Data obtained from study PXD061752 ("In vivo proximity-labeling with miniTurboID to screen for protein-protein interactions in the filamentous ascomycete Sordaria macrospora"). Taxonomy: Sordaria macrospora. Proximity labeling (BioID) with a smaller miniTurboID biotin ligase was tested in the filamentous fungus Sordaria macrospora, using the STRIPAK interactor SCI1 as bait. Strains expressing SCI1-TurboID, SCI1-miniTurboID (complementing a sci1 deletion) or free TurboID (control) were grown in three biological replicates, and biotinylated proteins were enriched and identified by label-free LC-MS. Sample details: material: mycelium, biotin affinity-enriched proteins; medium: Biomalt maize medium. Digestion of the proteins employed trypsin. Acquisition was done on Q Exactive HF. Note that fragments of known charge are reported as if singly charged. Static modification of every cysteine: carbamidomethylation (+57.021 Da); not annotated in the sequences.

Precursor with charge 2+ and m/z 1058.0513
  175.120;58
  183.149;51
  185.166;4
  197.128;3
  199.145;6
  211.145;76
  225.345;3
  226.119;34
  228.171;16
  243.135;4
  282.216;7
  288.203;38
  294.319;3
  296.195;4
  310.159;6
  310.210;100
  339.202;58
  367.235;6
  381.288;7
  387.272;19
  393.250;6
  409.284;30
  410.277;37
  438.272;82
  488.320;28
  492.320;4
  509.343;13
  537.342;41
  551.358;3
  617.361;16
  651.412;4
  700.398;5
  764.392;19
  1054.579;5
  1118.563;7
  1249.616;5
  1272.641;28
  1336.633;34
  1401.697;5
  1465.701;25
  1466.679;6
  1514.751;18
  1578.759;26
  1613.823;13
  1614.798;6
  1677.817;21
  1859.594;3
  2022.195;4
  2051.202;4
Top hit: GAPLVVIESMK(+226.08)M(+15.99)ETVIR (0.90)
PTMs: biotinylation on K11 and oxidation on M12
Calculated monoisotopic mass: 2114.0938 Da
Cleavages seen: 14 of 16
Protein's organism: Sordaria macrospora
Measured neutral mass: 2114.088 Da
Stretches of unproven order: G1-P3
Annotated peaks:
  175.120 y1
  288.203 y2
  387.272 y3
  488.320 y4
  617.361 y5
  764.392 y6
  1118.563 y7
  1249.616 y8
  1336.633 y9
  1465.701 y10
  1578.759 y11
  1677.817 y12
  226.119 b3
  339.202 b4
  438.272 b5
  537.342 b6
  700.398 y6-CH4SO
  1054.579 y7-CH4SO
  1272.641 y9-CH4SO
  1401.697 y10-CH4SO
  410.277 a5
  509.343 a6
  183.149 int(PL-CO)
  199.145 int(VV)
  211.145 int(PL)
  243.135 int(IE)
  409.284 int(PLVV)
  651.412 int(PLVVIE)